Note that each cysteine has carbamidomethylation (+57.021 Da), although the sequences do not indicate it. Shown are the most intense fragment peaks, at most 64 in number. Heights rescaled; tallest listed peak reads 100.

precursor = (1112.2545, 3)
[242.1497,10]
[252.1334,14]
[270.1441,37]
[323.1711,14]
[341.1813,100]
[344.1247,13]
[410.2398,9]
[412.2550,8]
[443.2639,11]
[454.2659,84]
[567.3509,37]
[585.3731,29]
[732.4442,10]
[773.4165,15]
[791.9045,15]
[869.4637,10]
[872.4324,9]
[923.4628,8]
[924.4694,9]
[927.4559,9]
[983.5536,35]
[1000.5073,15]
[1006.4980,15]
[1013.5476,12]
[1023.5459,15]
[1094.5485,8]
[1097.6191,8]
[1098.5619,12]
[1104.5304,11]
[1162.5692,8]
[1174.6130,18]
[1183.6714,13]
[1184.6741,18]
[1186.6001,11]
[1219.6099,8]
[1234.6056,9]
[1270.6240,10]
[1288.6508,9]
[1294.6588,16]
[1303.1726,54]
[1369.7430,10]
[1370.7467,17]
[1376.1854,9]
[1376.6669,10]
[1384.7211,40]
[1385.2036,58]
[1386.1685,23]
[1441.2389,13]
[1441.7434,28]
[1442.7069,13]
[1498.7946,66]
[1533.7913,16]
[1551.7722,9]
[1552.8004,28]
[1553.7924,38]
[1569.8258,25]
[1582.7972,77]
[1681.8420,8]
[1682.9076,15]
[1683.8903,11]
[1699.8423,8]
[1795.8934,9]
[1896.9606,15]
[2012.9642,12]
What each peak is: 585.3731 is y5, 732.4442 is y6 +F, 1013.5476 is y9 +GSH, 1582.7972 is y14, 791.9045 is y14^2+, 1681.8420 is y15 +V, 1795.8934 is y16 +N, 1896.9606 is y17 +T, 1006.4980 is y18^2+ +D, 1098.5619 is y20^2+ +AL, 1162.5692 is y21^2+ +Q, 1303.1726 is y24^2+ +PAL, 1384.7211 is y25^2+ +Y, 1441.2389 is y26^2+ +I, 270.1441 is b2 +[Acetyl]-VQ, 341.1813 is b3 +A, 454.2659 is b4 +L, 567.3509 is b5 +I, 1294.6588 is y24-NH3^2+, 1376.1854 is y25-NH3^2+, 252.1334 is b2-H2O, 323.1711 is b3-H2O, 242.1497 is a2, 410.2398 is internal-PALQ, 1441.7434 is y26^2+ isotope
Call: [Acetyl]-VQALIYPALQALDTNVPSQQEGSHFPVLTR
Reliability: probable
Error: +1.8 ppm; Intensity explained: 51%; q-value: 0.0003; Source protein: Arylacetamide deacetylase (Aadac, Q99PG0)

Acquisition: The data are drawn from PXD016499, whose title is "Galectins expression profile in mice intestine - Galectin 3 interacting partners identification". Sampled organism(s): Mus musculus. Sample details: strain: C57BL/6; material: jejunum enterocytes. Digest: trypsin. Precursors were fragmented using HCD.